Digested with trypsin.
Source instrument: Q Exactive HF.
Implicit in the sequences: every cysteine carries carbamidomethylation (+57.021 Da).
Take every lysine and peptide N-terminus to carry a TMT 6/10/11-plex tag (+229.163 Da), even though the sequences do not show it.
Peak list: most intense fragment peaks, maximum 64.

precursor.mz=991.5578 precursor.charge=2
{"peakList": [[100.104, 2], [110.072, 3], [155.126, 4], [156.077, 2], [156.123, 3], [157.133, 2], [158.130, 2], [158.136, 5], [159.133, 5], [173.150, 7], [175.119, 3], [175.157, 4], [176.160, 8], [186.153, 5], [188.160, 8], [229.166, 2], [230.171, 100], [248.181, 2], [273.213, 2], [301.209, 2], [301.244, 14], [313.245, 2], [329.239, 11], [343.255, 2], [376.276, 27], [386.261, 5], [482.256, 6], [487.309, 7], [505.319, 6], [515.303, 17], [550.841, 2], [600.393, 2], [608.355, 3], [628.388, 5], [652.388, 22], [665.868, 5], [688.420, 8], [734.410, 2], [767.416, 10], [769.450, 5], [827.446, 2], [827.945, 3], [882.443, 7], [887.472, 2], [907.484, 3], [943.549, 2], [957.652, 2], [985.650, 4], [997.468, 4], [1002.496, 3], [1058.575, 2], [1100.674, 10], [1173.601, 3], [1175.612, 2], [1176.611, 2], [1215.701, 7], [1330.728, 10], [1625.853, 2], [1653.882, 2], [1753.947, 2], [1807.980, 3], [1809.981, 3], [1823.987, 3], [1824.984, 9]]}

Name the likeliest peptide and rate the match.
VGELKDDDFEK (99%)

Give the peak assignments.
230.171 → intact tag
301.244 → a1
329.239 → b1
376.276 → y1
386.261 → b2
487.309 → a3
505.319 → y2
515.303 → b3
550.841 → b6++
600.393 → a4
608.355 → b7++
628.388 → b4
652.388 → y3
665.868 → b8++
734.410 → y8++
767.416 → y4
827.446 → y10++
827.945 → y10++ 13C
882.443 → y5
957.652 → a5
985.650 → b5
997.468 → y6
1100.674 → b6
1215.701 → b7
1330.728 → b8
1653.882 → y10

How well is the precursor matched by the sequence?
The calculated m/z comes out at 991.5561, for an error of +1.7 ppm.

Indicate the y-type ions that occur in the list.
y1, y2, y3, y4, y5, y6, y8 and y10.

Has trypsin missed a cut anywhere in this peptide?
Yes, 1; the enzyme did not cut after K5.

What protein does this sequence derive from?
Dual specificity mitogen-activated protein kinase kinase 1 (Map2k1, P31938), residues 60 to 70.